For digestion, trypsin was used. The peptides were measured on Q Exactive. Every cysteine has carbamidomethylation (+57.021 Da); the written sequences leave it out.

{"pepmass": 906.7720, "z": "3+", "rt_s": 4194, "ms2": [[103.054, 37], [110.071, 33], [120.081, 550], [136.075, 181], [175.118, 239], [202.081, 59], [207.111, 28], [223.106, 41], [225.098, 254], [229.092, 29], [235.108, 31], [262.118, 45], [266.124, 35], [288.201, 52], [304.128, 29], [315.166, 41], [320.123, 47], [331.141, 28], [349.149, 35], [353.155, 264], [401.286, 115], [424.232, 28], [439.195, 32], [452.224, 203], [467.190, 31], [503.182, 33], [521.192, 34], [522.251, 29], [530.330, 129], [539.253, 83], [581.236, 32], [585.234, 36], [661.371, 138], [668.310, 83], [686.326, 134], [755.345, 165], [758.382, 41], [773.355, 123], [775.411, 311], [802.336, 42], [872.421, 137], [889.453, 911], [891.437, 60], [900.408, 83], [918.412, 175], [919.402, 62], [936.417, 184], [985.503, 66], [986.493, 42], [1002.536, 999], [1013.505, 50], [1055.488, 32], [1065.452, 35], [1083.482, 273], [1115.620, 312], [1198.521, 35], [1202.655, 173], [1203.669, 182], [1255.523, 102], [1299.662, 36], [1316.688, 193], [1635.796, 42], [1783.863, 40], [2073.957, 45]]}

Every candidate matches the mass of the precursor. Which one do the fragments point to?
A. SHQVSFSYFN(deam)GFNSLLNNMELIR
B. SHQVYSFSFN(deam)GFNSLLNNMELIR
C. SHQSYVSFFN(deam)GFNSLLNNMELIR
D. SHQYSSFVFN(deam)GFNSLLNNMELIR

A; SHQVSFSYFN(deam)GFNSLLNNMELIR.

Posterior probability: 99%
Peaks accounted for: 110.07 imm. H, 120.08 imm. F, 136.08 imm. Y, 175.12 y_1, 202.08 int NS, 207.11 int SF-28, 225.10 b_2, 229.09 int NN, 235.11 int SF, 262.12 int FN, 266.12 int HQ, 288.20 y_2, 315.17 int QVS, 320.12 int FN(deam)G, 331.14 int FNS-18, 349.15 int FNS, 353.16 b_3, 401.29 y_3, 424.23 a_4, 452.22 b_4, 467.19 int FN(deam)GF, 530.33 y_4, 539.25 b_5, 661.37 y_5, 668.31 b_6-18, 686.33 b_6, 755.35 b_7-18, 758.38 y_6-17, 773.36 b_7, 775.41 y_6, 802.34 b_14(2+), 872.42 y_7-17, 889.45 y_7, 918.41 b_8-18, 919.40 b_8-17, 936.42 b_8, 985.50 y_8-17, 1002.54 y_8, 1055.49 a_9, 1083.48 b_9, 1115.62 y_9, 1198.52 b_10, 1202.66 y_10, 1203.67 y_10 13C, 1255.52 b_11, 1299.66 y_11-17, 1316.69 y_11, 1635.80 y_14